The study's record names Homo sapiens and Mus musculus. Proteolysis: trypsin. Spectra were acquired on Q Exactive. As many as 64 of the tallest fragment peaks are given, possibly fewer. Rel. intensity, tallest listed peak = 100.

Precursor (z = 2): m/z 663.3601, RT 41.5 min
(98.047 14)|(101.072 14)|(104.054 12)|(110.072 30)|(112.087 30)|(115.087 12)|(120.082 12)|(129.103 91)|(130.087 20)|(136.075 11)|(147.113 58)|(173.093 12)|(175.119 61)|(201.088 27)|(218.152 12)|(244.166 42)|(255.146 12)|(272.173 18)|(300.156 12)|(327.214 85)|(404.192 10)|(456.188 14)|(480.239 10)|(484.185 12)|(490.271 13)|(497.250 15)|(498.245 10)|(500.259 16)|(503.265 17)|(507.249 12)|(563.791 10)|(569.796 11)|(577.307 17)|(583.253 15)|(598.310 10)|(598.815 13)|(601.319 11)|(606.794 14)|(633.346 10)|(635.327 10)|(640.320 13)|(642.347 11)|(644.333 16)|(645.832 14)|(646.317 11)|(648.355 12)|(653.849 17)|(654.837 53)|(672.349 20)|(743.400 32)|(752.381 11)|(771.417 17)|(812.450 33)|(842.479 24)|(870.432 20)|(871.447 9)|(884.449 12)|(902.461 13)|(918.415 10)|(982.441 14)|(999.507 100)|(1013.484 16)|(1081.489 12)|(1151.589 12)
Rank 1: IGRPMVASPNQR (prob. 99%)
PTMs: none
Elemental formula: C55H96N20O16S
Calculated mass: 1324.7034 Da
Cleavages seen: 7 of 11
Protein: Isoform 6 of Ankyrin repeat and KH domain-containing protein 1 (ANKHD1, Q8IWZ3-6)
Measured neutral mass: 1324.706 Da
Annotated peaks: imm(Q) 101.072; imm(M) 104.054; imm(R-NH3) 112.087; y1 175.119; b3 327.214; y4-NH3 497.250; y9++ 500.259; b10-H2O++ 503.265; y10-NH3++ 569.796; y11-NH3++ 598.310; y11-NH3++ isotope 598.815; y5 601.319; p-NH3++ 654.837; y6 672.349; y7 771.417; b8 812.450; y8-H2O 884.449; y8 902.461; y9 999.507; b11 1151.589